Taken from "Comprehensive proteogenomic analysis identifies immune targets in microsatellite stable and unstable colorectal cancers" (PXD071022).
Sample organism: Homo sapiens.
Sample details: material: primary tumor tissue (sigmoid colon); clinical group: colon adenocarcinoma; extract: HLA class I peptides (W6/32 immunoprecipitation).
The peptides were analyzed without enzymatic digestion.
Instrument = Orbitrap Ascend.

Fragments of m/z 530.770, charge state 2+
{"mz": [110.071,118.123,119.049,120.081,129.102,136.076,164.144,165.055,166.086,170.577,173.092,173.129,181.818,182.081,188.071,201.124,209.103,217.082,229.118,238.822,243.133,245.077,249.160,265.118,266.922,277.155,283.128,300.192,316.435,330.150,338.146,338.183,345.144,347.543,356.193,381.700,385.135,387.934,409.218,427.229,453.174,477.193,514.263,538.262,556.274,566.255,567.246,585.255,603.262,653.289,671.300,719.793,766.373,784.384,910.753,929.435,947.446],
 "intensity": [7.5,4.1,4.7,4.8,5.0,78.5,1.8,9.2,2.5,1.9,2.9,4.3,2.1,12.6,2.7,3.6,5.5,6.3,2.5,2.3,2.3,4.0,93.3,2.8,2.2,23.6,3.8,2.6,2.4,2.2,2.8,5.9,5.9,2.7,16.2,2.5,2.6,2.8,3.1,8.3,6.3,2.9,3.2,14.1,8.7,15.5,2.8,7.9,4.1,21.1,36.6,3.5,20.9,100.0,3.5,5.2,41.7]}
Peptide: LYLDEAHSI
Confidence: possible, 60%
Next best: LYIDEAHSI - possible, 40%
I/L variants: identical fragment masses.
Precursor neutral mass: 1059.525 Da
Ion assignments (first sequence): 110.07 is immonium H, 136.08 is immonium Y, 201.12 is y2-H2O+, 209.10 is int(AH), 217.08 is int(DE-CO), 229.12 is int(LD), 245.08 is int(DE), 249.16 is a2+, 277.16 is b2+, 338.15 is int(EAH), 338.18 is y3-H2O+, 356.19 is y3+, 409.22 is y4-H2O+, 427.23 is y4+, 453.17 is int(DEAH), 538.26 is y5-H2O+, 556.27 is y5+, 653.29 is y6-H2O+, 671.30 is y6+, 766.37 is y7-H2O+, 784.38 is y7+, 929.44 is b8+, 947.45 is y8+